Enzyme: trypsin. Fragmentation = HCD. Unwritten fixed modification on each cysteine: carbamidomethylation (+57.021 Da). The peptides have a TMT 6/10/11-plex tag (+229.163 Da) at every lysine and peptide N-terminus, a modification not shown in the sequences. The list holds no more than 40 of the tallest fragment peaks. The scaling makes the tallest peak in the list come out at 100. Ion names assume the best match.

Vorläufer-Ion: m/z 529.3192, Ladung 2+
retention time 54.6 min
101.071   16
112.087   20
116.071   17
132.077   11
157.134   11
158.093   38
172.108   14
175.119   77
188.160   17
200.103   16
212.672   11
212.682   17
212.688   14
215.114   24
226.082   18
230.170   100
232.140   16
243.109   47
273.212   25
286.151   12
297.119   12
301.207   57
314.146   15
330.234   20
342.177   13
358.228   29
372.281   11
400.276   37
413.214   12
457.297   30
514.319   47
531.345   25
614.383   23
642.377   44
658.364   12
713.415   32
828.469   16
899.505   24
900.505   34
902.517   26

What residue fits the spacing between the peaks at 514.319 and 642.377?
Observed difference: 128.058. Matching residue: glutamine (Q). Residue mass: 128.059.

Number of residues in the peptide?
It contains 8 residues.

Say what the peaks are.
immonium Q = 101.071, immonium R-NH3 = 112.087, y1-NH3 = 158.093, int(QA-CO) = 172.108, y1 = 175.119, int(QA) = 200.103, y2-NH3 = 215.114, intact tag = 230.170, y2 = 232.140, int(NQ) = 243.109, a1 = 273.212, b1 = 301.207, int(NQA) = 314.146, int(VNQ) = 342.177, a2 = 372.281, b2 = 400.276, int(VNQA) = 413.214, b3 = 514.319, a4 = 614.383, b4 = 642.377, y6 = 658.364, b5 = 713.415

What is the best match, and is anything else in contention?
AVNQAIGR
Estimated probability: 99%